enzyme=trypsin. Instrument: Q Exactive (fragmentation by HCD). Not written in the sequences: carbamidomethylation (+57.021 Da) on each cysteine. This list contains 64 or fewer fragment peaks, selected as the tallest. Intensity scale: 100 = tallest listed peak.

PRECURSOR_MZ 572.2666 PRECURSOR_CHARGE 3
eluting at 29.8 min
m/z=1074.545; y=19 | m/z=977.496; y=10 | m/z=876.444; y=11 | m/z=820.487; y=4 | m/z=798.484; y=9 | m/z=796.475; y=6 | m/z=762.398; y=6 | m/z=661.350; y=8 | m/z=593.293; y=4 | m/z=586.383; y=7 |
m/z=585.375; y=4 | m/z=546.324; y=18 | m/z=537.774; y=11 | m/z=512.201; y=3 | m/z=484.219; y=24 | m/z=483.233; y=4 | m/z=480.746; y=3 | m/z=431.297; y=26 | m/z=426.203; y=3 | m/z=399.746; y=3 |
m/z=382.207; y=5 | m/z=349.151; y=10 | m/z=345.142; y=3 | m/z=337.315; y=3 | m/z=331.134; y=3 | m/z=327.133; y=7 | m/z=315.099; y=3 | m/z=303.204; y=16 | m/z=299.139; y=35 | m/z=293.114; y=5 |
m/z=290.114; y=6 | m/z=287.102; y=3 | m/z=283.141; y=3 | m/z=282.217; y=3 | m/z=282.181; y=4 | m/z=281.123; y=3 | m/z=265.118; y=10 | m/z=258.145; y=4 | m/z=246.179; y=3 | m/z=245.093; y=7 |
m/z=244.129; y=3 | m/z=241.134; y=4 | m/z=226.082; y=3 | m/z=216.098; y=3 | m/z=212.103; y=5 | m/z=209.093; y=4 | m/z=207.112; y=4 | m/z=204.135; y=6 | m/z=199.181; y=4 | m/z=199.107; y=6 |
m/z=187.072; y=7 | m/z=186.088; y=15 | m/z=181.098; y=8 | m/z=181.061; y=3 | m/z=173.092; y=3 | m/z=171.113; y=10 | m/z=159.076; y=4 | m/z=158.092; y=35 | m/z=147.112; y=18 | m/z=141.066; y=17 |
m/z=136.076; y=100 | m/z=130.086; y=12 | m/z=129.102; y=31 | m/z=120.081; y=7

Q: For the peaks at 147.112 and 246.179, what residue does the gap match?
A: The peaks are 99.067 apart, matching valine (V) with residue mass 99.068.

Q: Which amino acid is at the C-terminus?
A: Lysine, K.

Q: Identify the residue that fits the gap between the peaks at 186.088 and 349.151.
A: Peak-to-peak difference 163.063; matches tyrosine (Y), residue mass 163.063.

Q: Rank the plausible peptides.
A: NAYYEPTNTDN[Deamidated]KGVK [98%]

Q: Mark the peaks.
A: Imm-Y (136.08), int. YY-CO (299.14), a2+ (158.09), y1-H2O+ (129.10), y4+ (431.30), y10+ (1074.55), y1+ (147.11), y5+ (546.32), y3+ (303.20), b2+ (186.09), y1-NH3+ (130.09), y8+ (876.44), y10++ (537.77), int. YE-CO (265.12), b3+ (349.15), int. PT-CO (171.11), y9+ (977.50), y6+ (661.35), int. PT-H2O (181.10), int. YY (327.13), y7+ (762.40), int. PT (199.11), int. YE (293.11), y11-H2O++ (593.29), int. N[Deamidated]K (244.13), b3-H2O+ (331.13), int. TN (216.10), y2+ (246.18)

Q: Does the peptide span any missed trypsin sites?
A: It contains 1, located after K12.

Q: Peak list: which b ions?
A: b2 and b3.

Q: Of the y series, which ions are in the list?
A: y1, y2, y3, y4, y5, y6, y7, y8, y9 and y10.